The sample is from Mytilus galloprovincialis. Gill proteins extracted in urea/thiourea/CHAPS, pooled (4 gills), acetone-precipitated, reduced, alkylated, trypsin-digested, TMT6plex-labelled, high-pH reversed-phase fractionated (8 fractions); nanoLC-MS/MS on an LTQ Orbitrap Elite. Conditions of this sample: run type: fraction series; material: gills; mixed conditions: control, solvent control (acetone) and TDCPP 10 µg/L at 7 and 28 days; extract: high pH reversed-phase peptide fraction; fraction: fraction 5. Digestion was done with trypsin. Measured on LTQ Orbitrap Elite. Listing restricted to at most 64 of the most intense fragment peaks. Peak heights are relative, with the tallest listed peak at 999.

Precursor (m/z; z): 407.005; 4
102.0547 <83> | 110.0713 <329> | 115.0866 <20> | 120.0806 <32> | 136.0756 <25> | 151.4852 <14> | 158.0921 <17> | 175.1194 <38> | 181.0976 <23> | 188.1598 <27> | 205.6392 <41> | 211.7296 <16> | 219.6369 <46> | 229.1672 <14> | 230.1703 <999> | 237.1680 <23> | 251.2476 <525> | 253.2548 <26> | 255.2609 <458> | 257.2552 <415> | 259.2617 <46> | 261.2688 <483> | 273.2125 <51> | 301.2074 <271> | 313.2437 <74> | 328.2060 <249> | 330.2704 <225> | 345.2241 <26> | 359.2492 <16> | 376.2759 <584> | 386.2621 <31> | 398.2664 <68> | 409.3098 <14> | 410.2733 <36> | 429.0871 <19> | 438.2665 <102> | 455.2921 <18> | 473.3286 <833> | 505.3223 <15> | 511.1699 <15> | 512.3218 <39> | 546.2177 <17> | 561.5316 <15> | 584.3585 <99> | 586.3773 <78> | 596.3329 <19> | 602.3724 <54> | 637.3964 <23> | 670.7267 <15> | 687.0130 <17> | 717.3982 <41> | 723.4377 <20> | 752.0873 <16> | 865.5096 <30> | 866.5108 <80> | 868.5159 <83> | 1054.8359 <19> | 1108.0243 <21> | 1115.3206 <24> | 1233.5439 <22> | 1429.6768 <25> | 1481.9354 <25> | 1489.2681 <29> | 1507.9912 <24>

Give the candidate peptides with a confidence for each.
(tmt)-AHK(tmt)LDEPK(tmt) (confidence 99%)

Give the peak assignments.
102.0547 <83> [immonium E] | 110.0713 <329> [immonium H] | 115.0866 <20> [unknown] | 120.0806 <32> [unknown] | 136.0756 <25> [unknown] | 151.4852 <14> [unknown] | 158.0921 <17> [unknown] | 175.1194 <38> [unknown] | 181.0976 <23> [unknown] | 188.1598 <27> [unknown] | 205.6392 <41> [unknown] | 211.7296 <16> [unknown] | 219.6369 <46> [b2 2+] | 229.1672 <14> [unknown] | 230.1703 <999> [cleaved tag] | 237.1680 <23> [y2 2+] | 251.2476 <525> [unknown] | 253.2548 <26> [unknown] | 255.2609 <458> [unknown] | 257.2552 <415> [unknown] | 259.2617 <46> [unknown] | 261.2688 <483> [unknown] | 273.2125 <51> [a1] | 301.2074 <271> [b1] | 313.2437 <74> [unknown] | 328.2060 <249> [unknown] | 330.2704 <225> [unknown] | 345.2241 <26> [unknown] | 359.2492 <16> [y1-NH3] | 376.2759 <584> [y1] | 386.2621 <31> [unknown] | 398.2664 <68> [b3 2+] | 409.3098 <14> [unknown] | 410.2733 <36> [a2] | 429.0871 <19> [unknown] | 438.2665 <102> [b2] | 455.2921 <18> [unknown] | 473.3286 <833> [y2] | 505.3223 <15> [unknown] | 511.1699 <15> [unknown] | 512.3218 <39> [b5 2+] | 546.2177 <17> [unknown] | 561.5316 <15> [unknown] | 584.3585 <99> [y3-H2O] | 586.3773 <78> [K(tmt)LD internal] | 596.3329 <19> [unknown] | 602.3724 <54> [y3] | 637.3964 <23> [unknown] | 670.7267 <15> [unknown] | 687.0130 <17> [unknown] | 717.3982 <41> [y4] | 723.4377 <20> [HK(tmt)LD internal] | 752.0873 <16> [unknown] | 865.5096 <30> [unknown] | 866.5108 <80> [unknown] | 868.5159 <83> [unknown] | 1054.8359 <19> [unknown] | 1108.0243 <21> [unknown] | 1115.3206 <24> [unknown] | 1233.5439 <22> [unknown] | 1429.6768 <25> [unknown] | 1481.9354 <25> [unknown] | 1489.2681 <29> [unknown] | 1507.9912 <24> [unknown]

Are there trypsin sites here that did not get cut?
Yes, 1; the enzyme did not cut after K3.

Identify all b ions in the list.
b1, b2, b3 and b5.